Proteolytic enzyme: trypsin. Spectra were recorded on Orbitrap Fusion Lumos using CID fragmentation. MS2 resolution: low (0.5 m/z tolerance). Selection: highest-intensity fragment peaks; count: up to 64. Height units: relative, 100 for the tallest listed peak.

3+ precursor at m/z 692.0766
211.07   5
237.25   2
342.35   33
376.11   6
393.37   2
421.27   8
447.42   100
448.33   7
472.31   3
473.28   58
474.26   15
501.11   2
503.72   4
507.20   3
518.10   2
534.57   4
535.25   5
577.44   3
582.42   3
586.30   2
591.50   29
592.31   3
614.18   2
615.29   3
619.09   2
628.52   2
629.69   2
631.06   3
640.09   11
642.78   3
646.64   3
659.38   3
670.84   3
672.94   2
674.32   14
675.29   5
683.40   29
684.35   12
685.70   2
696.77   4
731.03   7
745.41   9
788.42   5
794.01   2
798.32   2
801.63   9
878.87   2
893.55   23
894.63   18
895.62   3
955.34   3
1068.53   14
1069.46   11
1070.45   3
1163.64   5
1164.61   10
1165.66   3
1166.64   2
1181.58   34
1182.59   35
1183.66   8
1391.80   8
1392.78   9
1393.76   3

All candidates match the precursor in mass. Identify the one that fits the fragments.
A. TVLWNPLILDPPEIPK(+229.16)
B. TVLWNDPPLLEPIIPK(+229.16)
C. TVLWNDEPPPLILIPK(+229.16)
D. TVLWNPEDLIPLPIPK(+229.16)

TVLWNPEDLIPLPIPK(+229.16), choice D. Compare the matched b and y ions: 8 for A, 8 for B, 9 for C and 16 for D.

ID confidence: 99%
What each peak is: y(2)(2+) = 237.25 | y(4)(2+) = 342.35 | y(1) = 376.11 | y(6)(2+) = 447.42 | y(2) = 473.28 | y(2) isotope = 474.26 | b(10)-18(2+) = 582.42 | b(10)(2+) = 591.50 | b(5) = 614.18 | b(11)(2+) = 640.09 | y(4) = 683.40 | y(4) isotope = 684.35 | y(11)(2+) = 731.03 | b(14)(2+) = 801.63 | y(6) = 893.55 | b(8) = 955.34 | b(9) = 1068.53 | b(9) isotope = 1069.46 | b(10)-18 = 1163.64 | b(10)-17 = 1164.61 | b(10)-17 isotope = 1165.66 | b(10) = 1181.58 | b(12) = 1391.80